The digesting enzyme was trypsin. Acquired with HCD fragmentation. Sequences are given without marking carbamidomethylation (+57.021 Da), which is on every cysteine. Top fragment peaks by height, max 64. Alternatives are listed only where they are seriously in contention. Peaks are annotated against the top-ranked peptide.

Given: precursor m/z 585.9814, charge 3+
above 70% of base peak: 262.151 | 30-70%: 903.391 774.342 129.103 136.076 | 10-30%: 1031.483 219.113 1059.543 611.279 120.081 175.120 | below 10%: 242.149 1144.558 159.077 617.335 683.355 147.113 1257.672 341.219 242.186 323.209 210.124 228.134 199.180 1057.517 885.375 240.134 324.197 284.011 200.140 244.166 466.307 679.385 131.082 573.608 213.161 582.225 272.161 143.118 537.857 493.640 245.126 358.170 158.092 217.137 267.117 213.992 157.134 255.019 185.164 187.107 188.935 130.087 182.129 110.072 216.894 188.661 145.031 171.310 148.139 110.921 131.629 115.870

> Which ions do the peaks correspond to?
{"120.081": "Imm-F", "131.082": "a2", "136.076": "Imm-Y", "158.092": "y1-NH3", "159.077": "b2", "175.120": "y1", "185.164": "VL-CO internal", "200.140": "QV-CO internal", "213.161": "VL internal", "228.134": "QV internal", "242.149": "IQ internal", "242.186": "LK internal", "244.166": "a3", "245.126": "y2-NH3", "262.151": "y2", "272.161": "b3", "341.219": "IQV internal", "611.279": "y5", "774.342": "y6", "885.375": "y7-H2O", "903.391": "y7", "1031.483": "y8", "1144.558": "y9"}

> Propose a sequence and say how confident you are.
- TGIQVLLKEYSFDSR - 0.99

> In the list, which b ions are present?
b2 and b3.